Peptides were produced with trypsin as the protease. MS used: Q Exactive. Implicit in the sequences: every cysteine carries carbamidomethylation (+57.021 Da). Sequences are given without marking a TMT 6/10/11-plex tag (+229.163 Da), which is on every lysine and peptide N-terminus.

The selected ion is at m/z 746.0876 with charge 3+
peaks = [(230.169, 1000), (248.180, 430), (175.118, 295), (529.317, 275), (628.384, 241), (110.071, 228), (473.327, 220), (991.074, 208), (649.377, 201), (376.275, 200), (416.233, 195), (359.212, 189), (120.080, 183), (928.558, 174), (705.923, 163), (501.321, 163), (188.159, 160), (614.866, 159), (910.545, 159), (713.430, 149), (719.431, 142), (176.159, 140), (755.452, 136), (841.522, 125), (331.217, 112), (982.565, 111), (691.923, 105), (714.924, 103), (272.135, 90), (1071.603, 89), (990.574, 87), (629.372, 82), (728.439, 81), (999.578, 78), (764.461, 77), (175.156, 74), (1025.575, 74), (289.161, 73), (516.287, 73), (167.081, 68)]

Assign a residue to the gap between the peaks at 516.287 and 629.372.
Taking the difference yields 113.085, in agreement with leucine or isoleucine (L/I), residue mass 113.084.

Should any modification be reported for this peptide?
Yes, it is modified: phosphorylation on S8.

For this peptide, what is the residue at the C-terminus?
R = arginine.

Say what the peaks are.
175.118 is y(1); 230.169 is tag ion; 272.135 is y(2)-NH3; 289.161 is y(2); 331.217 is a(1); 359.212 is b(1); 416.233 is b(2); 501.321 is a(3); 516.287 is y(4); 529.317 is b(3); 614.866 is b(7)++; 628.384 is b(4); 629.372 is y(5); 649.377 is b(8)-H3PO4++; 705.923 is b(9)-H3PO4++; 713.430 is parent-H3PO4+++; 728.439 is y(6); 755.452 is b(10)-H3PO4++; 841.522 is y(7); 910.545 is y(8)-H3PO4; 1025.575 is y(9)-H3PO4

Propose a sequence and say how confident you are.
EGIVKQDS(ph)LVINLNR, 99%

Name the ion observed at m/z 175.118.
m/z 175.118 is labelled y(1), which refers to the last residue (R), charge 1+.

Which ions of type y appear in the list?
y1, y2, y4, y5, y6 and y7.

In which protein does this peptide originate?
FACT complex subunit SPT16 (SUPT16H, Q9Y5B9), residues 643 to 657.